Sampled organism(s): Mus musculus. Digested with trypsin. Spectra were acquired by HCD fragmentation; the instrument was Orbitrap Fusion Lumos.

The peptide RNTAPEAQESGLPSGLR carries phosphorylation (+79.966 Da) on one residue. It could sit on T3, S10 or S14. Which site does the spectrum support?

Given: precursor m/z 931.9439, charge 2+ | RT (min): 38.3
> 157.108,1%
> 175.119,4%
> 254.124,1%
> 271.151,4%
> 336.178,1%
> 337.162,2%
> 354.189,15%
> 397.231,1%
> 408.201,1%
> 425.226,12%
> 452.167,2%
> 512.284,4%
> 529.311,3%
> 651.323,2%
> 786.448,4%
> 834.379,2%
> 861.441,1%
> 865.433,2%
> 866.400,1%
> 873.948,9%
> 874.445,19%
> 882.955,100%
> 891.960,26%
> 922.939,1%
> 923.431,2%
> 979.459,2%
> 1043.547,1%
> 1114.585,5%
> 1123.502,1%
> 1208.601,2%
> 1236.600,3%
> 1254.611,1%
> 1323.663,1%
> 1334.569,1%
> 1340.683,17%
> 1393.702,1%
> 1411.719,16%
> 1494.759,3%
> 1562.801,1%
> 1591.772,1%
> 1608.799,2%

Answer: T3 (RNT[Phospho]APEAQESGLPSGLR). Agreement with y11 at 1114.585, y13 at 1340.683 and y14 at 1411.719 is found for T3 but not for S10. With the modification on T3 there is a fit to y11 at 1114.585, y13 at 1340.683 and y14 at 1411.719; with it on S14 there is not.

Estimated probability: 99%
Annotation: y1 at 175.119; y5 at 529.311; y8 at 786.448; y10 at 1043.547; y11 at 1114.585; y13 at 1340.683; y14 at 1411.719; b2 at 271.151; b3 at 452.167; b12 at 1334.569; y1-H2O at 157.108; y5-NH3 at 512.284; y13-NH3 at 1323.663; y14-H2O at 1393.702; y15-H3PO4 at 1494.759; y16-H3PO4 at 1608.799; b2-NH3 at 254.124; b3-H3PO4 at 354.189; b4-H3PO4 at 425.226; b6-H3PO4 at 651.323; b9-H3PO4 at 979.459; b12-H3PO4 at 1236.600; p-H3PO4²⁺ at 882.955; p-H2O²⁺ at 922.939; p-NH3²⁺ at 923.431